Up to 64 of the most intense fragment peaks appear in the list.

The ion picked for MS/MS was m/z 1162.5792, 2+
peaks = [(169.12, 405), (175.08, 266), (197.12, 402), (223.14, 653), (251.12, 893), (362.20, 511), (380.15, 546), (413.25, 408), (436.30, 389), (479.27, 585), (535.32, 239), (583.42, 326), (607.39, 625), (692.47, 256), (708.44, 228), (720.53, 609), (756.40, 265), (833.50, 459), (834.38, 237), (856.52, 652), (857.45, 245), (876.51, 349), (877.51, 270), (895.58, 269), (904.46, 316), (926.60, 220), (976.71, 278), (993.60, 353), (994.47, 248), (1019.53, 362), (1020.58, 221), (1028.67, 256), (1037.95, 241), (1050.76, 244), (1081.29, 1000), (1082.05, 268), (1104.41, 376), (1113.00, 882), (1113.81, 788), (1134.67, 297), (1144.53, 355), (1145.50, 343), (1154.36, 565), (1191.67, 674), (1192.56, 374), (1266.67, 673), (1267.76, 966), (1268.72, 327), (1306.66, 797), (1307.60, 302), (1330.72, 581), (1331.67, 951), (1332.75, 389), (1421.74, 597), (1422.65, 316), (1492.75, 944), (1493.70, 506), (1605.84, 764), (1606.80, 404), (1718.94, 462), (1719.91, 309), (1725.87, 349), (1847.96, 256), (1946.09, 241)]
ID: not identified

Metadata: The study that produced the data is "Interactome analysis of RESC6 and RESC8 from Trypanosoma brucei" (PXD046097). The sample material stems from Trypanosoma brucei. Sample details: strain: procyclic form 29-13; material: mitochondrial extract; extract: streptavidin pulldown of biotinylated proteins; genotype: RESC8-TurboID, RESC14 RNAi. Cleaved with trypsin. Instrument: Orbitrap Fusion Lumos (fragmentation by HCD). Fragments were measured at unit resolution, so match them within 0.5 m/z.